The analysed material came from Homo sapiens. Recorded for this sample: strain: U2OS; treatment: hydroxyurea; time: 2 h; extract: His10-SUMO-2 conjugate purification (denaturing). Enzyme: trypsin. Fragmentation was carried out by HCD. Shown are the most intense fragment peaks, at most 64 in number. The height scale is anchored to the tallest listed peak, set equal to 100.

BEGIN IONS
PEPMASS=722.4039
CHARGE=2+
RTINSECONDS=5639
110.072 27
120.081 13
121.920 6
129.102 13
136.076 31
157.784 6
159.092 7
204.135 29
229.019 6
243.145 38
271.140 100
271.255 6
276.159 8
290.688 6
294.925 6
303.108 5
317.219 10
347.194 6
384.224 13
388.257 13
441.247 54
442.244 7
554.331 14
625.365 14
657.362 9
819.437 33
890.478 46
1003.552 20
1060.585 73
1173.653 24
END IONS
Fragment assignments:
- y2, 204.135
- y3, 317.219
- y4, 388.257
- y8, 819.437
- y9, 890.478
- y10, 1003.552
- y11, 1060.585
- b3, 271.140
- b4, 384.224
- b5, 441.247
- b6, 554.331
- b7, 625.365
- y1-H2O, 129.102
- a3, 243.145
Candidates:
1) [Carbamyl]-GGLIGLAAC[Carbamidomethyl]SIALGK: confident
Elemental formula: C62H110N18O19S
Theoretical neutral mass: 1442.7915 Da
Measured neutral mass: 1442.793 Da
Order not fixed by the main ion series: G1-L3, A8-I11, G14-K15